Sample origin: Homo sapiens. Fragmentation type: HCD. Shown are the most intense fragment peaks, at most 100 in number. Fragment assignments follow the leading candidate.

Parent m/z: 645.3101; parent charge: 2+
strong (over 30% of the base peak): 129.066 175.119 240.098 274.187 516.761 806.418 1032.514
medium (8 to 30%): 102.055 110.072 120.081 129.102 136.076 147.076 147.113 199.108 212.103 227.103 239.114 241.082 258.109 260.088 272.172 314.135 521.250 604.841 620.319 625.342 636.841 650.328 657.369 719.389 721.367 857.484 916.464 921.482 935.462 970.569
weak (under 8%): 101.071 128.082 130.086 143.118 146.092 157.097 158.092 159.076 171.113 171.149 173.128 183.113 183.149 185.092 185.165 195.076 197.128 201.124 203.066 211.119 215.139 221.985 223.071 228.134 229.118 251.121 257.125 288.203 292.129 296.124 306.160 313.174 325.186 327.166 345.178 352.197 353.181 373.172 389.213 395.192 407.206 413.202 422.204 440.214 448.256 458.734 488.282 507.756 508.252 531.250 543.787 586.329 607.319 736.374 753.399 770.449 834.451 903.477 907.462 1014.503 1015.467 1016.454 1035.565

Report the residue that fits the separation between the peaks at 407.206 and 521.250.
Observed difference: 114.044. Matching residue: asparagine (N). Residue mass: 114.043.

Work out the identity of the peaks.
101.071 immonium Q, 102.055 a(1), 158.092 y(1)-17, 175.119 y(1), 240.098 b(2)-18, 241.082 b(2)-17, 258.109 b(2), 296.124 int(PES-18), 306.160 y(2), 314.135 int(PES), 327.166 a(3), 407.206 y(3), 413.202 int(PESV), 507.756 y(9)-18^2, 508.252 y(9)-17^2, 516.761 y(9)^2, 521.250 y(4), 620.319 y(5), 719.389 y(6), 806.418 y(7), 935.462 y(8), 1014.503 y(9)-18, 1032.514 y(9)

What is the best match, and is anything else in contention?
EQPESVVNTMR (secure)

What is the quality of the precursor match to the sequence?
A theoretical m/z of 645.3114 puts the error at -1.9 ppm.

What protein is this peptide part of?
Glutamine--fructose-6-phosphate aminotransferase [isomerizing] 1 (GFPT1, Q06210), residues 349 to 359.

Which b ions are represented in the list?
b2.